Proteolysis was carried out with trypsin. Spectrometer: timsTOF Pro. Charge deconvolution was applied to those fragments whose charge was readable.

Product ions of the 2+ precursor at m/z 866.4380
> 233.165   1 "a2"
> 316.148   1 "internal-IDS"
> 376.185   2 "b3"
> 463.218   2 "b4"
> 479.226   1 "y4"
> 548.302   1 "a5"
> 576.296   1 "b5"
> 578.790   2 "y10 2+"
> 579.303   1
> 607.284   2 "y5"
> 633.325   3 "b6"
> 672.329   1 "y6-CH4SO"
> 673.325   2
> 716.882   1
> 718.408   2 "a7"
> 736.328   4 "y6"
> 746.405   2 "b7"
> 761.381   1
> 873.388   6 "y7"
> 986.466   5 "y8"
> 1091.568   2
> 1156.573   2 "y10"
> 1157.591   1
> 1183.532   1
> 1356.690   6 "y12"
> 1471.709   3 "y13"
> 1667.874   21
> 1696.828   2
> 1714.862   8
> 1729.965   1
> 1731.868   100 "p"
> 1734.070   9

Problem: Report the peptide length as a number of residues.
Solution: Residues: 15.

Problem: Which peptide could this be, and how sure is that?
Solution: FIDSLGLLHEQNM[Oxidation]AK, probability 0.99

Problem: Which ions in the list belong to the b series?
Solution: b3, b4, b5, b6 and b7.

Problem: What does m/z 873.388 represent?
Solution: The signal at m/z 873.388 is annotated y7: the last 7 residues (HEQNMAK), charge 1+.

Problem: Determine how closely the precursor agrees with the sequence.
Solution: The mass error is -2.7 ppm, as the calculated m/z is 866.4404.